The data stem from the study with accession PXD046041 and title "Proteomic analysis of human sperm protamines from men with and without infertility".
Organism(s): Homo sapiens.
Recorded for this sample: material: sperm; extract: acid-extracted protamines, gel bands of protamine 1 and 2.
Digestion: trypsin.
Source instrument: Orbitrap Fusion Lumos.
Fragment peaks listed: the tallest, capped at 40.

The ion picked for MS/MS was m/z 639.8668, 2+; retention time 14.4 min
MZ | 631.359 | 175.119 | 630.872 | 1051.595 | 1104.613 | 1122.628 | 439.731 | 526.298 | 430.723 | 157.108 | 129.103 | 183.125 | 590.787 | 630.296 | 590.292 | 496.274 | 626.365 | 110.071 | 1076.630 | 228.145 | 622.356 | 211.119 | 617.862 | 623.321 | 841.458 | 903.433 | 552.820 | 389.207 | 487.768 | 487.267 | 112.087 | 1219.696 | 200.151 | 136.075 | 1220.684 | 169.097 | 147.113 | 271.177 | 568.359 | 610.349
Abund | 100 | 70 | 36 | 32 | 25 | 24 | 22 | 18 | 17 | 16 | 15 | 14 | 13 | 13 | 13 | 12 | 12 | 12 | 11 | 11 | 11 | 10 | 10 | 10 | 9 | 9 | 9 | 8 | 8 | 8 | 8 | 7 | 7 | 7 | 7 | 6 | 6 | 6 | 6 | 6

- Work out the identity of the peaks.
  y1	175.119
y7	841.458
y9	1051.595
y9(2+)	526.298
y10	1122.628
b2	228.145
b7(2+)	389.207
b8(2+)	439.731
b9(2+)	496.274
b10	1104.613
b10(2+)	552.820
y1-H2O	157.108
y2-NH3	271.177
y5-NH3	622.356
b2-NH3	211.119
b6-NH3	623.321
b8-H2O(2+)	430.723
b9-H2O(2+)	487.267
b9-NH3(2+)	487.768
a2	200.151
a10	1076.630
p-H2O(2+)	630.872
p-NH3(2+)	631.359
int AP	169.097
imm H	110.071
imm R-NH3	112.087

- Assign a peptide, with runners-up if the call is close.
  RAPISDHTLLR
Certainty: 99%

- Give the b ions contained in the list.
  b2, b7, b8, b9 and b10.